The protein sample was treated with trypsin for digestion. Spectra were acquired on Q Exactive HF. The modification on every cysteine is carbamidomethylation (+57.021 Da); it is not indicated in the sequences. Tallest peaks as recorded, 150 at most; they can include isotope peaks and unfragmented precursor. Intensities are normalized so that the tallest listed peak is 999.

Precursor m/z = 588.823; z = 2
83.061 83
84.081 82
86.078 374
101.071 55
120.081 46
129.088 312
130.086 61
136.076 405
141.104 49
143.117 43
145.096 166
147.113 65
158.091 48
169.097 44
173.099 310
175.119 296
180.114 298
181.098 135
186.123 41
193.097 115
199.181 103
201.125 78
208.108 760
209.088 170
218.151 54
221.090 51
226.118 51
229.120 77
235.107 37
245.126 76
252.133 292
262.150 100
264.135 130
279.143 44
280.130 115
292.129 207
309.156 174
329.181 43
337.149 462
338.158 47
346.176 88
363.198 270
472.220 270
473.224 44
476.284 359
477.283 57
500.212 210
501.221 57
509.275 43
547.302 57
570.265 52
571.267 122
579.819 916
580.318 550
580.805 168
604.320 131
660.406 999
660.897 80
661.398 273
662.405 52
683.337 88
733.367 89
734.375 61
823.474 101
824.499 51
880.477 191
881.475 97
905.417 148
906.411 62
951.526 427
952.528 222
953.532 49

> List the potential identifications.
QPAGYALLTSR
Chance of being right: 0.99

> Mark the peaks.
101.07 is a1, 136.08 is imm. Y, 141.10 is internal-PA-CO, 158.09 is y1-NH3, 169.10 is internal-PA, 175.12 is y1, 193.10 is internal-GY-CO, 208.11 is b2-H2O, 209.09 is b2-NH3, 221.09 is internal-GY, 226.12 is b2, 235.11 is internal-YA, 245.13 is y2-NH3, 262.15 is y2, 279.14 is b3-H2O, 280.13 is b3-NH3, 292.13 is internal-AGY, 337.15 is b4-NH3, 346.18 is y3-NH3, 363.20 is y3, 476.28 is y4, 477.28 is y4 isotope, 500.21 is b5-NH3, 501.22 is b5-NH3 isotope, 570.27 is b6-H2O, 579.82 is p-H2O²⁺, 580.32 is p-H2O²⁺ isotope, 660.41 is y6, 823.47 is y7, 880.48 is y8, 881.48 is y8 isotope, 951.53 is y9, 952.53 is y9 isotope, 953.53 is y9 2nd isotope

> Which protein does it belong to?
Cell wall surface anchor family protein (SP_0463, A0A0H2UNM7), residues 580 to 590.

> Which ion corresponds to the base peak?
The ion y6 accounts for m/z 660.406: the last 6 residues (ALLTSR), charge 1+.